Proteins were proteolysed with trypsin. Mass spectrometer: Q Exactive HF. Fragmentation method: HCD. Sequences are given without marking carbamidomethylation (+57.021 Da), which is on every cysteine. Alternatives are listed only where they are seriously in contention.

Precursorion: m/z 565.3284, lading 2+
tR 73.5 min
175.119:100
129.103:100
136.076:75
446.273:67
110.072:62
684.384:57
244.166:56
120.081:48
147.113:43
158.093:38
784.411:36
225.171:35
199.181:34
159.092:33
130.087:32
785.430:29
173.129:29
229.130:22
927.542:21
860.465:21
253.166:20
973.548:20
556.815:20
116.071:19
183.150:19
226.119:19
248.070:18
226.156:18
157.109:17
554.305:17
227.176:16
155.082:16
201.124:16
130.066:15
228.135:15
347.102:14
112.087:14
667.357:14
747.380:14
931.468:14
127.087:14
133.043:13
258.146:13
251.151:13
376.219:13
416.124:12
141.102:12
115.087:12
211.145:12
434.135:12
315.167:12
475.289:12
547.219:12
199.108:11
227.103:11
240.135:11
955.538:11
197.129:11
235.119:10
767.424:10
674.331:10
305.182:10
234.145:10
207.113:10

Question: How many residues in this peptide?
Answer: It has 9 residues.

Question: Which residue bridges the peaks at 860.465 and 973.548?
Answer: That is a gap of 113.083, so it matches leucine or isoleucine (L/I) (residue mass 113.084).

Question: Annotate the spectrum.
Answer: 112.087 -> imm R-NH3; 157.109 -> y1-H2O; 158.093 -> y1-NH3; 159.092 -> imm W; 175.119 -> y1; 229.130 -> y2-NH3; 253.166 -> b2-NH3; 446.273 -> y4; 556.815 -> precursor-NH3 2+; 667.357 -> b5-NH3; 684.384 -> b5; 747.380 -> y6; 767.424 -> b6-H2O; 785.430 -> b6; 860.465 -> y7; 927.542 -> a8; 955.538 -> b8; 973.548 -> y8

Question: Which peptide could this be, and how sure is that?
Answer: RLLWDTVAR
Confidence in the match: 99%

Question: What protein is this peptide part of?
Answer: Phospholipid-transporting ATPase ABCA3 (Abca3, Q8R420), residues 1551 to 1559.